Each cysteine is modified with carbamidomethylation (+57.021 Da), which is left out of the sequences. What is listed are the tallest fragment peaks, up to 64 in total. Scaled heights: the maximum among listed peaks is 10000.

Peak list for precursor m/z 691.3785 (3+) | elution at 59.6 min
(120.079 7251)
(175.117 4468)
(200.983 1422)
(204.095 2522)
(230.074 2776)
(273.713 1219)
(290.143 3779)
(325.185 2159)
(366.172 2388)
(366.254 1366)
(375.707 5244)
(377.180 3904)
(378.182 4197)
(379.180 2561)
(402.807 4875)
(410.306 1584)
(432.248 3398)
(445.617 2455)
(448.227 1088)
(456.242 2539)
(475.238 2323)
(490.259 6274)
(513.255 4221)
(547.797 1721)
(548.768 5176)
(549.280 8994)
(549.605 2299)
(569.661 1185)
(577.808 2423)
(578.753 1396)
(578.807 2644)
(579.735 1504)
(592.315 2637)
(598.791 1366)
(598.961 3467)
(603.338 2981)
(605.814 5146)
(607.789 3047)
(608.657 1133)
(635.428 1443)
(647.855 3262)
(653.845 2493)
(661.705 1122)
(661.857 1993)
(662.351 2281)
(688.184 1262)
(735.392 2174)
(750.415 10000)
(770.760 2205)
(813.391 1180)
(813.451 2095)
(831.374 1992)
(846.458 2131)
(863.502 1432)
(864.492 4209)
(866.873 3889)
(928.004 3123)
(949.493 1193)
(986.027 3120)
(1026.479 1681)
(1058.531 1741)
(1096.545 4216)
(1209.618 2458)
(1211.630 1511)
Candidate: FAEVEHVVNAILFLLSDR (confident)
Chemical formula: C96H150N24O27
Theoretical neutral mass: 2071.1102 Da
Precursor error: +1.7 ppm
Explained intensity: 42%
Bonds covered: 11 of 17
Protein match: L-xylulose reductase (DCXR, Q7Z4W1)
Protein positions: 209-226
Order not fixed by the main ion series: F1-V4, E5-V8
Peak identities: 750.415 y6; 120.079 immonium F; 490.259 y4; 375.707 y6++; 548.768 b10++; 175.117 y1; 513.255 b9++; 1096.545 b10; 377.180 y3; 290.143 y2; 432.248 y7++; 603.338 y5; 456.242 b8++; 1209.618 b11; 735.392 b13++; 846.458 y7-NH3; 813.451 y14++; 661.857 b12++; 863.502 y7; 949.493 b17++

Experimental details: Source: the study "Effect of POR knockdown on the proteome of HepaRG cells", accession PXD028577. The sample material stems from Homo sapiens. Recorded for this sample: strain: HepaRG; material: differentiated HepaRG cells. Enzymatic digestion was performed using trypsin. Run on 6550 iFunnel Q-TOF LC/MS.